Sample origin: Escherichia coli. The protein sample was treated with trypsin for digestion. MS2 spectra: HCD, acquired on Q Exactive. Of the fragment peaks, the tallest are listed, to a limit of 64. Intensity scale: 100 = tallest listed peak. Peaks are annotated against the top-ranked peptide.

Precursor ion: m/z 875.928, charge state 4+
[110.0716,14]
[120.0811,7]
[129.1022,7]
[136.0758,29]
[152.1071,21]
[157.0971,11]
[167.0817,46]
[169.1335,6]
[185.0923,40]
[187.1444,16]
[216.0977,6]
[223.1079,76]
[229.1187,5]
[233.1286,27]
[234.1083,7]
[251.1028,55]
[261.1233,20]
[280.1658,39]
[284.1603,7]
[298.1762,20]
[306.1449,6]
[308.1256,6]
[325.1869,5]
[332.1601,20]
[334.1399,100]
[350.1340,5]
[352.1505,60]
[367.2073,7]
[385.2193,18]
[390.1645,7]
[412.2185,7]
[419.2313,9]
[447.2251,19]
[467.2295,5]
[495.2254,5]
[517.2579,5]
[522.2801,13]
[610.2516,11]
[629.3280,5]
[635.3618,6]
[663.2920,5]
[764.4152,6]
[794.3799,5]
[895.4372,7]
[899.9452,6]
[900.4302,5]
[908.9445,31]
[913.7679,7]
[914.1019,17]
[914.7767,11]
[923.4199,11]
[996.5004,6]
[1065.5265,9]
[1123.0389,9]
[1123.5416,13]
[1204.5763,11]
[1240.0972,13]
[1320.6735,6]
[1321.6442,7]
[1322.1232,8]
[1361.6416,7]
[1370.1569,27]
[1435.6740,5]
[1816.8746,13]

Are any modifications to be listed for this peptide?
Affirmative: crotonylation on K20.

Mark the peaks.
Imm-H (110.0716), Imm-F (120.0811), y1-H2O (129.1022), Imm-Y (136.0758), internal PS-CO (157.0971), internal PS-H2O (167.0817), internal PS (185.0923), a2 (223.1079), internal PY-CO (233.1286), b2 (251.1028), internal PY (261.1233), internal LPS-H2O (280.1658), internal LPS (298.1762), internal K[Crotonyl]Q (325.1869), internal PYA (332.1601), b3-H2O (334.1399), internal AYD (350.1340), b3 (352.1505), y3-H2O (367.2073), y3 (385.2193), b4-H2O (447.2251), internal PYAY (495.2254), y4 (522.2801), internal PYAYD (610.2516), internal PSLPYA (629.3280), y5 (635.3618), y6 (764.4152), y7 (895.4372), y14-H2O++ (899.9452), y14-NH3++ (900.4302), y14++ (908.9445), y22+++ (913.7679), y22+++ iso1 (914.1019), y8 (996.5004), y17++ (1065.5265), y18++ (1123.0389), y18++ iso1 (1123.5416), y19++ (1204.5763), y20++ (1240.0972), y10 (1320.6735), y22-NH3++ (1361.6416), y22++ (1370.1569), y14 (1816.8746)

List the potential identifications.
SYTLPSLPYAYDALEPHFDK[Crotonyl]QTMEIHHTK 99%

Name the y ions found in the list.
y3, y4, y5, y6, y7, y8, y10, y14, y17, y18, y19, y20 and y22.

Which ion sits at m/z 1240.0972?
m/z 1240.0972 is assigned as y20++, that is, the last 20 residues (AYDALEPHFDKQTMEIHHTK), charge 2+.

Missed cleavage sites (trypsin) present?
No site was missed.